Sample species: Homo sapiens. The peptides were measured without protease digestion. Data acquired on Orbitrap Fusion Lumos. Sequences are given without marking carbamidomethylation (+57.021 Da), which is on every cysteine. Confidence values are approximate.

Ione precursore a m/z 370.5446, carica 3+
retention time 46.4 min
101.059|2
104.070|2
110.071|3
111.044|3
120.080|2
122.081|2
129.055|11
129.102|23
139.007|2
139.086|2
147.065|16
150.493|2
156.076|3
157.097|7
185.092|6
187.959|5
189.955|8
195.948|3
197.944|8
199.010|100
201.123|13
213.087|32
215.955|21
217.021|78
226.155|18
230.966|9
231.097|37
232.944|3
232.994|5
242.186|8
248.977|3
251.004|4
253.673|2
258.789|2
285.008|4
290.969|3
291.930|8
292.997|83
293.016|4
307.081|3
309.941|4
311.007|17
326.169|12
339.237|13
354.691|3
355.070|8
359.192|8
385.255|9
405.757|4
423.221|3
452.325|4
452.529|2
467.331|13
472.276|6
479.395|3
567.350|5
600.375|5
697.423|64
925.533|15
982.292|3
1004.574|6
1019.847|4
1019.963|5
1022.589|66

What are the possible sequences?
* SPDLPKLKPD, confident, 99%

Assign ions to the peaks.
y2 231.097 | y3 359.192 | y4 472.276 | y5 600.375 | y6 697.423 | y7(2+) 405.757 | y8 925.533 | y9 1022.589 | b2 185.092 | y2-H2O 213.087 | y9-H2O 1004.574 | a2 157.097 | PDL internal 326.169 | LPK internal 339.237 | PDLP internal 423.221 | LPKL internal 452.325 | PKLK internal 467.331